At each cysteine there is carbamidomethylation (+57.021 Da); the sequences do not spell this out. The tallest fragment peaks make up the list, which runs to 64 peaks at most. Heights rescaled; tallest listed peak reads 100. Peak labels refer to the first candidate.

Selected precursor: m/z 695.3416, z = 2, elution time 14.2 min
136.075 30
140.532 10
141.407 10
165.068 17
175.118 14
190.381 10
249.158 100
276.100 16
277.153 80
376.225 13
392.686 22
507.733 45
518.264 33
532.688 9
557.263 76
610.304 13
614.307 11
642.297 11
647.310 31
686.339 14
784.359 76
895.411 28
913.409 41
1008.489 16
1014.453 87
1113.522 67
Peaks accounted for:
| m/z | ion |
|---|---|
| 175.118 | y1 |
| 518.264 | y5 |
| 647.310 | y6 |
| 784.359 | y7 |
| 392.686 | y7++ |
| 913.409 | y8 |
| 1014.453 | y9 |
| 507.733 | y9++ |
| 1113.522 | y10 |
| 557.263 | y10++ |
| 277.153 | b2 |
| 376.225 | b3 |
| 895.411 | y8-H2O |
| 249.158 | a2 |
| 686.339 | precursor-H2O++ |
| 136.075 | imm(Y) |
Peptide candidates:
1) YIVTEHEGSQAR (prob. 0.99)
Formula: C59H92N18O21; Precursor mass error: +0.1 ppm

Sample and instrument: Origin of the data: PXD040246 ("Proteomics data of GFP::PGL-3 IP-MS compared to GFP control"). This sample is of Caenorhabditis elegans origin. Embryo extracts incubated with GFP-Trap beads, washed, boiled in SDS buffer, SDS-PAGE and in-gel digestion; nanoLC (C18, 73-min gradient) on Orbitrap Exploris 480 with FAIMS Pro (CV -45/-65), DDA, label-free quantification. The sample: material: embryos; treatment: heat stress (26 °C); extract: GFP-Trap immunoprecipitation. Digestion enzyme: trypsin. Instrument used: Orbitrap Exploris 480. Fragmentation used: HCD.